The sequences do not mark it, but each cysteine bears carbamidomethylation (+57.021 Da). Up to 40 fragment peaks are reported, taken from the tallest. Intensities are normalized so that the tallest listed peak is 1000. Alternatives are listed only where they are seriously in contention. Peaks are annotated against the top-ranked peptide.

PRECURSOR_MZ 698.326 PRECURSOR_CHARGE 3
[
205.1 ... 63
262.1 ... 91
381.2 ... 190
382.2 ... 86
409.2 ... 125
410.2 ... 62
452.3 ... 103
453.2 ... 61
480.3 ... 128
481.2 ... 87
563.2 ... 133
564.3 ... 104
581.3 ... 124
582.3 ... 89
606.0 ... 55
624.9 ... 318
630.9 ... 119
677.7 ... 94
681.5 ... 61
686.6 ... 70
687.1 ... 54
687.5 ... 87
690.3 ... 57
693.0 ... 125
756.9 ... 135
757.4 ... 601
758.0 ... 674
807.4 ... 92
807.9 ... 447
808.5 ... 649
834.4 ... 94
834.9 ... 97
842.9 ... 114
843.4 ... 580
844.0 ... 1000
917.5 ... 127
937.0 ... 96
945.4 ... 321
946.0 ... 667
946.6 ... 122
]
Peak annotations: 686.6 y5, 757.4 y13++, 842.9 y15++ +AT, 945.4 y17++ +GF, 205.1 b2 +GF, 262.1 b3 +G, 409.2 b4 +F, 480.3 b5 +A, 581.3 b6 +T, 563.2 b6-H2O, 452.3 a5, 807.4 b8 or y14++
Best candidate: GFGFATPEEGGEDIFVHQR
Probability correct: 0.90
Chemical formula: C94H133N25O30
Calculated mass: 2091.9650 Da
Matched intensity: 24%
Bonds covered: 6 of 18
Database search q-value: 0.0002
Organism: Prymnesium parvum
Stretches of unproven order: G1-F2, P7-I14, F15-R19

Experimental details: This sample is of Prymnesium parvum origin. Sample conditions: strain: 12B1; material: lyophilized cell pellet; extract: tryptic peptides (urea/SDS lysate). Enzymatic digestion was performed using trypsin. MS2 spectra: CID, acquired on Orbitrap Fusion. Expect fragment mass errors of up to 0.5 m/z.